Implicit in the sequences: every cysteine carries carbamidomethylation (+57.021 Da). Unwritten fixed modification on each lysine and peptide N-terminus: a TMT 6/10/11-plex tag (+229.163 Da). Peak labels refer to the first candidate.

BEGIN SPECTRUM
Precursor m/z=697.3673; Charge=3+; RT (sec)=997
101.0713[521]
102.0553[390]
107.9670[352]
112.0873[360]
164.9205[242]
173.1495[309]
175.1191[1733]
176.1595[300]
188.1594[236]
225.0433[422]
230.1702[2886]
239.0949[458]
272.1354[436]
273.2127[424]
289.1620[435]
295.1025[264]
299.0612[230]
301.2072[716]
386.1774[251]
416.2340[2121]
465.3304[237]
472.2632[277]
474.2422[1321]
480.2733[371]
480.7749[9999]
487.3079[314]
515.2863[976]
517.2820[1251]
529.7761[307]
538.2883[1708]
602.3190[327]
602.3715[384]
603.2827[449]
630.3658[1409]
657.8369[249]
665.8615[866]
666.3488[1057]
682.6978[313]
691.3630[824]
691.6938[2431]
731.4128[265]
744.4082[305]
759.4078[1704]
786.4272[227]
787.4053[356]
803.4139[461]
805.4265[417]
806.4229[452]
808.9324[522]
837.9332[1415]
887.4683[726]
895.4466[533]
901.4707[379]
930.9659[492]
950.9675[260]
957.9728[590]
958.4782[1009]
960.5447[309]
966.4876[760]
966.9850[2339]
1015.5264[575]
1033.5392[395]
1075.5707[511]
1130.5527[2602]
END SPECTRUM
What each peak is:
- 175.1191: y1
- 289.1620: y2
- 474.2422: y4
- 603.2827: y5
- 960.5447: y6
- 480.7749: y6++
- 1075.5707: y7
- 538.2883: y7++
- 602.3190: y8++
- 666.3488: y9++
- 787.4053: y11++
- 837.9332: y12++
- 895.4466: y13++
- 301.2072: b1
- 416.2340: b2
- 517.2820: b3
- 630.3658: b4
- 759.4078: b5
- 887.4683: b6
- 1015.5264: b7
- 1130.5527: b8
- 744.4082: b9++
- 808.9324: b10++
- 901.4707: b12++
- 272.1354: y2-NH3
- 386.1774: y3-NH3
- 472.2632: y6-NH3++
- 529.7761: y7-NH3++
- 657.8369: y9-NH3++
- 273.2127: a1
- 602.3715: a4
- 731.4128: a5
- 691.3630: precursor-H2O+++
- 691.6938: precursor-NH3+++
- 487.3079: internal KE
- 101.0713: Q immonium
- 102.0553: E immonium
- 112.0873: R-NH3 immonium
- 230.1702: intact tag
Matches:
  ADTLEQQN(+0.98)KEANNR, 99%
Modified residues: deamidation on N8; Precursor mass error: -0.2 ppm; Backbone bonds with an ion: 12 of 13; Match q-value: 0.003; Source protein: Tropomyosin (A4URH3); Protein positions: 22-35; Order not fixed by the main ion series: A11-N12

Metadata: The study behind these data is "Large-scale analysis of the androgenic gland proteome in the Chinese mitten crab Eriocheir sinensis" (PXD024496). The biological material was derived from Eriocheir sinensis. Digestion of the proteins employed trypsin. Spectra were acquired by HCD fragmentation; the instrument was Q Exactive HF.